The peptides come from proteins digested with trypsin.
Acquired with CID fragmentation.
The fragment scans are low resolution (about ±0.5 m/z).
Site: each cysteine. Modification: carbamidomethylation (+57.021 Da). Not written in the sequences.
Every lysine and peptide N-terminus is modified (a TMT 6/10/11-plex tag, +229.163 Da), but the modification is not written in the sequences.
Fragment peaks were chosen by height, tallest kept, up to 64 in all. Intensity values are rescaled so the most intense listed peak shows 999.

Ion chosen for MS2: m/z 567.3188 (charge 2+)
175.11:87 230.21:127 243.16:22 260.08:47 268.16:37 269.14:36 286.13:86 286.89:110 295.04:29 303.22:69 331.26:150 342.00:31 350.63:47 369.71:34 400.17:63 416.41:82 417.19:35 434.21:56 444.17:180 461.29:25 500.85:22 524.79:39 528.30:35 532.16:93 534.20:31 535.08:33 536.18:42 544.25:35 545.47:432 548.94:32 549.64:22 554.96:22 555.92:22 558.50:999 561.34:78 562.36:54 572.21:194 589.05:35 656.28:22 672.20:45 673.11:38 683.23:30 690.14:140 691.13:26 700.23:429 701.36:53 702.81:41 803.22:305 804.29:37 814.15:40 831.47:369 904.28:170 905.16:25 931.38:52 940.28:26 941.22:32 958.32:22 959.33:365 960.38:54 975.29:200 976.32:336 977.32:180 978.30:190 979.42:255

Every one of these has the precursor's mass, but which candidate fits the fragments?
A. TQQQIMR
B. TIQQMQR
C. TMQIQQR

B; TIQQMQR.

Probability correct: 99%
Identified fragments: 175.11 -> y1, 286.13 -> y2-NH3, 331.26 -> b1, 434.21 -> y3, 444.17 -> b2, 544.25 -> a3, 558.50 -> p-H2O(2+), 572.21 -> b3, 683.23 -> b4-NH3, 690.14 -> y5, 691.13 -> y5+i, 700.23 -> b4, 701.36 -> b4+i, 803.22 -> y6, 804.29 -> y6+i, 831.47 -> b5, 959.33 -> b6, 960.38 -> b6+i